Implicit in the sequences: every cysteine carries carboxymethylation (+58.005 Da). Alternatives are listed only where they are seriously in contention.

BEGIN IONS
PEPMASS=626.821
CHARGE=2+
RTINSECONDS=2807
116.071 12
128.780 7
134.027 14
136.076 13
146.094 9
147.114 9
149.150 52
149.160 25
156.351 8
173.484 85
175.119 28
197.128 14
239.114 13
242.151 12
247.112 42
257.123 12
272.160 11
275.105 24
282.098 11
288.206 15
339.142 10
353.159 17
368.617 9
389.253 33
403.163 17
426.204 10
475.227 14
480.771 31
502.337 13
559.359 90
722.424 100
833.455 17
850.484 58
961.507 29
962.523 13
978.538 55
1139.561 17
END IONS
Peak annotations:
175.119  y1 +R
288.206  y2 +L
389.253  y3 +T
502.337  y4 +L
559.359  y5 +G
722.424  y6 +Y
850.484  y7 +Q
978.538  y8 +Q
1139.561  y9 +C
275.105  b2 +LC
403.163  b3 +Q
833.455  y7-NH3
961.507  y8-NH3
480.771  y8-H2O^2
247.112  a2
257.123  QQ internal
272.160  GLT internal
136.076  Imm-Y
Likeliest peptide: LCQQYGLTLR (0.99)
Modifications: only the fixed ones | Explained intensity: 64% | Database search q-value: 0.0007 | Source protein: F-actin cross-linking protein (MEDL_7186, A0A8S3Q5J1) | Position in protein: 575-584

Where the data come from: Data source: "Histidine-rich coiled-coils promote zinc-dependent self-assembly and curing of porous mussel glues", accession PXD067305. Sample: Mytilus edulis. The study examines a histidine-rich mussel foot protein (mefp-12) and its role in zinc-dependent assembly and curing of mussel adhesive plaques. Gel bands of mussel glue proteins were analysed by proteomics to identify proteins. The protein sample was treated with trypsin for digestion. The instrument was Orbitrap Fusion.